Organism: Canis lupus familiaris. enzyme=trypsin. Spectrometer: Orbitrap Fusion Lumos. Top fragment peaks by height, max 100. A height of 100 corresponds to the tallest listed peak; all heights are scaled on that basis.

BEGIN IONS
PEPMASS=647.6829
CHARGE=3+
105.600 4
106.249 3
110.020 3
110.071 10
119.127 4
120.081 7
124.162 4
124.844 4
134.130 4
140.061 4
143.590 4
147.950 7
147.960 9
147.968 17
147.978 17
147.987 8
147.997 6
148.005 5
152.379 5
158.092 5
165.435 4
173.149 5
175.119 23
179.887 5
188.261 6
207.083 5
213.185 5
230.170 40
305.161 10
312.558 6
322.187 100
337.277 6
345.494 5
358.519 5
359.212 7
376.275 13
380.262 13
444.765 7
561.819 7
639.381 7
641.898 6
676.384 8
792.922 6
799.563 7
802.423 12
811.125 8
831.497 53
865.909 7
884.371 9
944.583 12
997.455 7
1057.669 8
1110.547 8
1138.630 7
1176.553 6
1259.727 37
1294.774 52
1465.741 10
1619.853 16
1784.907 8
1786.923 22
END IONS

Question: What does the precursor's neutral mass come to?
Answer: 1940.027 Da; that is (m/z − 1.00728) times 3.

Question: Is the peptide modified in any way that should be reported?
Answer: Yes. The peptide carries the following: a TMT 6/10/11-plex tag on the N-terminus and a TMT 6/10/11-plex tag on K2.

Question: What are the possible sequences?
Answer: [TMT6plex]-EK[TMT6plex]DIISDTSGDFR, probability 99%

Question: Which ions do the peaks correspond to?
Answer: 175.12: y1, 322.19: y2, 884.37: y8, 997.46: y9, 1110.55: y10, 359.21: b1, 831.50: b3, 944.58: b4, 1057.67: b5, 1259.73: b7, 1619.85: b11, 158.09: y1-NH3, 305.16: y2-NH3, 120.08: immonium F, 230.17: cleaved tag

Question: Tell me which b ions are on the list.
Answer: b1, b3, b4, b5, b7 and b11.

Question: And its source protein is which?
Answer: Annexin A2 (ANXA2, Q6TEQ7), residues 156 to 168; number of other genes with the same peptide: 2.

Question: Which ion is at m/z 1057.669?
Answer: The peak at m/z 1057.669 is the ion b5, which here means the first 5 residues (EKDII), charge 1+.